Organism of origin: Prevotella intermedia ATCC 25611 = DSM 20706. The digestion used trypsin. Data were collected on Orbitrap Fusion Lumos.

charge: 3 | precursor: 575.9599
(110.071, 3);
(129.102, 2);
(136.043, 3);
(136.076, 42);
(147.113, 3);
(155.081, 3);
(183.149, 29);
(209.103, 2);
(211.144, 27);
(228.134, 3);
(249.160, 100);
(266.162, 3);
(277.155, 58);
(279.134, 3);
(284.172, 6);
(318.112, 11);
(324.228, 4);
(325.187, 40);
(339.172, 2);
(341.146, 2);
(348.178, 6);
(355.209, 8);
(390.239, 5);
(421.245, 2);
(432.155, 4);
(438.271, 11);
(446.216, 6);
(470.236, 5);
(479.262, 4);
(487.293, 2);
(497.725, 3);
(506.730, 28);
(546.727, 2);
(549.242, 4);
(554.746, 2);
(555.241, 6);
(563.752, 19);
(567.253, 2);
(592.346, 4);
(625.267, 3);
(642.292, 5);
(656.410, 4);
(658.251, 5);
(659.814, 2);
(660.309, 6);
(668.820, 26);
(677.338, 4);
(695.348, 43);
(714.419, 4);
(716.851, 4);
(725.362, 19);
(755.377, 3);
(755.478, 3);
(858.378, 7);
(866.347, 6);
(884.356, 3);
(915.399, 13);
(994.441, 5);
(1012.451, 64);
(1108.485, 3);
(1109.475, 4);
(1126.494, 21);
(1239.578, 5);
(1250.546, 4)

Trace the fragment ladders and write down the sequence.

The 3+ precursor at m/z 575.9599 corresponds to a neutral mass of 1724.858 Da.

y ladder, starting at 19.018 for water plus a proton, read from the C-terminus:
y1 147.113: +128.095 = K
y2 284.172: +137.059 = H
y3 355.209: +71.037 = A
y4 470.236: +115.027 = D
y6 695.348: +225.112 = a gap that fits P + Q (order open)
y7 858.378: +163.030 = M(+31.99)
y8 915.399: +57.021 = G
y9 1012.451: +97.052 = P
y10 1126.494: +114.043 = N
y11 1239.578: +113.084 = L/I
Step from the last y ion to MH+: 486.29 = a gap, left open

b ladder, read from the N-terminal end, beginning with a proton (1.007):
b2 277.155: +276.148 = a gap that fits L/I + Y (order open)
b3 390.239: +113.084 = L/I
b4 487.293: +97.054 = P
b6 714.419: +227.126 = a gap that fits A + R, or L/I + N, or Q + V (order open)

So far the sequence reads <gap 276.148>LPLNPGM[Dioxidation]<gap 225.112>DAHK, with masses in place of the unread parts. Any L could be I.

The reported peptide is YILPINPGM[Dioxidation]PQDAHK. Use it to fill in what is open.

YI weighs 276.147, for the gap of 276.148.
PQ weighs 225.111, for the gap of 225.112.
Whole peptide: calculated 1724.856 Da, measured 1724.858.

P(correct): 0.90
Fragment assignments:
Imm-H: 110.071
y1-H2O: 129.102
Imm-Y: 136.076
y1: 147.113
PG internal: 155.081
LP-CO internal: 183.149
AH internal: 209.103
LP internal: 211.144
IN internal: 228.134
a2: 249.160
y2-H2O: 266.162
b2: 277.155
y2: 284.172
PGM[Dioxidation] internal: 318.112
ILP internal: 324.228
PIN internal: 325.187
y6-H2O++: 339.172
PQD internal: 341.146
y6++: 348.178
y3: 355.209
b3: 390.239
NPGM[Dioxidation] internal: 432.155
LPIN internal: 438.271
y12+++: 446.216
y4: 470.236
PINPG internal: 479.262
b4: 487.293
y9-H2O++: 497.725
y9++: 506.730
PQDAH internal: 549.242
y10-H2O++: 554.746
y10-NH3++: 555.241
y10++: 563.752
PINPGM[Dioxidation] internal: 642.292
PGM[Dioxidation]PQD internal: 658.251
y12-H2O++: 659.814
y12-NH3++: 660.309
y12++: 668.820
y6-H2O: 677.338
y6: 695.348
b6: 714.419
y13-NH3++: 716.851
y13++: 725.362
y7: 858.378
y8: 915.399
y9-H2O: 994.441
y9: 1012.451
y10-H2O: 1108.485
y10-NH3: 1109.475
y10: 1126.494
y11: 1239.578